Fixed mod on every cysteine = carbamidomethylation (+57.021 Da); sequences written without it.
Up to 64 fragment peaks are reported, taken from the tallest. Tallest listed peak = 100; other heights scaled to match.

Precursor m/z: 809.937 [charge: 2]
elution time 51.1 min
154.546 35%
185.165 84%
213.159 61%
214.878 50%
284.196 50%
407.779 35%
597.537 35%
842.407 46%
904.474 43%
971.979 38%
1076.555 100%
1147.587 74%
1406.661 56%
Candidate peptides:
- VIASTATATSLEEAVR (prob. 90%)
PTMs: none | Formula: C68H119N19O26 | Matched intensity: 58% | Backbone bonds with an ion: 5 of 15 | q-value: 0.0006 | Protein: ATP-grasp domain-containing protein (ASPBRDRAFT_209585, A0A1L9UC21) | Location: 389-404 | Taxon: Aspergillus brasiliensis | Observed mass: 1617.859 Da | Residues the ladder does not order: V1-I2, S4-T5, T7-A8, T9-R16
Fragment ions:
1076.555 → y10
185.165 → a2
1147.587 → y11
213.159 → b2
284.196 → b3
904.474 → y8

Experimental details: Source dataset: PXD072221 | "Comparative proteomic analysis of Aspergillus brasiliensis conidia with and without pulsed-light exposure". The material is from Aspergillus brasiliensis CBS 101740. The proteins had been digested by trypsin. Analysis was carried out on Q Exactive HF.